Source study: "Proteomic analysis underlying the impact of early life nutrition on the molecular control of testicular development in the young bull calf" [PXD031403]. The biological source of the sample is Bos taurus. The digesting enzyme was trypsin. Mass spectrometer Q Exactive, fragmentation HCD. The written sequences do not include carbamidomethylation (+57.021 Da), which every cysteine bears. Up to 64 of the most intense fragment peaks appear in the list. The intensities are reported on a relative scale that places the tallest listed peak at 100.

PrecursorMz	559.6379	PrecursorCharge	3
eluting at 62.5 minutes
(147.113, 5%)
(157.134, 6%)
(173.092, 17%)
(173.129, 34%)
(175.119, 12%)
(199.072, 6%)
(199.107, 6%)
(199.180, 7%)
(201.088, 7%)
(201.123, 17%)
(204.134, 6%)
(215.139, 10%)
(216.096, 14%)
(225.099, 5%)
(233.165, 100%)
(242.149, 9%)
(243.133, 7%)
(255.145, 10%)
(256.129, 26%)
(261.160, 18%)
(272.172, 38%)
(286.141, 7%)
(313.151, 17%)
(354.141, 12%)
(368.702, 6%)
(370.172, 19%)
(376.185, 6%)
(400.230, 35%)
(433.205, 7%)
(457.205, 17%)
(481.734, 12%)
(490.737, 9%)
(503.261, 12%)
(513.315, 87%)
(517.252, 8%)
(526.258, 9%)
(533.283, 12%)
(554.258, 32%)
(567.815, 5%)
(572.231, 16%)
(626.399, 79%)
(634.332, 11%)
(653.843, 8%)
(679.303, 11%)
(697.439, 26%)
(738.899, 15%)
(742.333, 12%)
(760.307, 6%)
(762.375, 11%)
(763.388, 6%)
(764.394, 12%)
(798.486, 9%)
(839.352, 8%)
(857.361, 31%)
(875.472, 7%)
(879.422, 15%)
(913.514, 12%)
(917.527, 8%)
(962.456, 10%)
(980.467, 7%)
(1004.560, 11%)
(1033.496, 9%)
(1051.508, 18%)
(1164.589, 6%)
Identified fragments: 513.315 is y4, 626.399 is y5, 272.172 is y2, 400.230 is y3, 173.129 is a2, 554.258 is b5, 697.439 is y6, 1051.508 is b10, 201.123 is b2, 173.092 is int. TA, 879.422 is b8, 738.899 is y13^2+, 354.141 is int. SHE, 764.394 is b7, 481.734 is b9-H2O^2+, 913.514 is y8, 175.119 is y1, 962.456 is b9-H2O, 255.145 is y2-NH3, 242.149 is int. LQ, 798.486 is y7, 1033.496 is b10-H2O, 526.258 is b10^2+, 490.737 is b9^2+, 517.252 is b10-H2O^2+, 980.467 is b9, 1164.589 is b11, 225.099 is int. SH
Assignment: TVSHEPLDTALLQPR
Confidence: 0.99
Mods: none
Intensity explained: 55%
From protein: Ubiquitin like modifier activating enzyme 7 (UBA7, F6Q4D3)
Residues: 261-275
Taxon: Bos taurus
Residues whose order the peaks leave open: T1-V2, S3-E5, P6-L7